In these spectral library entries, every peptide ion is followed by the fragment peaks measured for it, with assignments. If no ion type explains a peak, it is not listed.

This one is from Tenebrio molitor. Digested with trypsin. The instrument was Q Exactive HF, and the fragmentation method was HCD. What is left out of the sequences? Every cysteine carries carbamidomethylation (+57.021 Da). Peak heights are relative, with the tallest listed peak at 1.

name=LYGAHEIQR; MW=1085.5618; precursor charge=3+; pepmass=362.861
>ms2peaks
110.072;0.498 imm H
112.087;0.069 imm R-NH3
136.076;1.000 imm Y
158.092;0.065 y1-NH3
175.119;0.395 y1
249.161;0.179 a2
266.124;0.073 internal-GAH
286.151;0.067 y2-NH3
303.176;0.090 y2
341.685;0.586 y5^2+
377.204;0.082 y6^2+
405.715;0.269 y7^2+
416.262;0.256 y3
478.733;0.040 y8-NH3^2+
487.248;0.189 y8^2+
545.305;0.469 y4
682.360;0.167 y5
753.397;0.055 y6
810.421;0.091 y7
Assignment confidence: 99%